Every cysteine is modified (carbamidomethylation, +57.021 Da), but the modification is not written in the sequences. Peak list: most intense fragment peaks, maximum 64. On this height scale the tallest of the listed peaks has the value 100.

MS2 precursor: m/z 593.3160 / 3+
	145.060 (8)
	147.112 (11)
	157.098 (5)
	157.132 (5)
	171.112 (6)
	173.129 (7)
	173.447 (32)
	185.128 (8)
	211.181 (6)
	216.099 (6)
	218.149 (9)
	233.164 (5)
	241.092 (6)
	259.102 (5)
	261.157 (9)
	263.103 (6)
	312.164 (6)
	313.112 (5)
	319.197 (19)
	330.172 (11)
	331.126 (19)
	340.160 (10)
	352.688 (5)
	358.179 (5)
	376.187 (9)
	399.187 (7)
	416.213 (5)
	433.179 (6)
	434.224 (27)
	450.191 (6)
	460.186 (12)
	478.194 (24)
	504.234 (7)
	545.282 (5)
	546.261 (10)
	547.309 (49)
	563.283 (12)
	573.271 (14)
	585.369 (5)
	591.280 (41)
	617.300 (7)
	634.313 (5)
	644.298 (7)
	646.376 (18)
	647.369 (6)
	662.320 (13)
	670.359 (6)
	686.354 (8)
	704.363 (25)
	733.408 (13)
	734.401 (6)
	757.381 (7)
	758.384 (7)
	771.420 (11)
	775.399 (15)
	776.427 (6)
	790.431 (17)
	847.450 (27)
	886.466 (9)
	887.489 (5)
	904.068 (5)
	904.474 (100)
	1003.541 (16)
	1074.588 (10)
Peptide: SGADFIIAVGGGSVIDTAK
Confidence: secure, 99%
Elemental formula: C78H128N20O27; Theoretical neutral mass: 1776.9258 Da; Protein match: Alcohol dehydrogenase, iron-dependent (HMPREF0397_0443, D5RB58); Residues: 85-103; Species: Fusobacterium nucleatum; Residues whose order the peaks leave open: S1-G2
Peak annotations:
  904.47 y10
  547.31 y5
  591.28 b6
  434.22 y4
  847.45 y9
  704.36 b7
  478.19 b5
  319.20 y3
  331.13 b4
  646.38 y6
  790.43 y8
  1003.54 y11
  775.40 b8
  573.27 b6-H2O
  733.41 y7
  460.19 b5-H2O
  563.28 a6
  147.11 y1
  1074.59 y12
  261.16 internal-FI
  218.15 y2
  886.47 y10-H2O
  376.19 internal-DFI
  145.06 b2
  185.13 internal-IA
  686.35 b7-H2O
  757.38 b8-H2O
  263.10 internal-DF
  216.10 b3
  171.11 internal-AV
  416.21 y4-H2O
  233.16 internal-FI-CO
  259.10 internal-GGGS
  313.11 b4-H2O
  157.13 internal-IA-CO
  157.10 internal-VG

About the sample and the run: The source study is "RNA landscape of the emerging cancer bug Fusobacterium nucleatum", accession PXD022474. The specimen is from Fusobacterium nucleatum subsp. nucleatum ATCC 23726. Sample details: strain: ATCC 23726. Enzyme: trypsin. The instrument was Orbitrap Fusion, and the fragmentation method was HCD.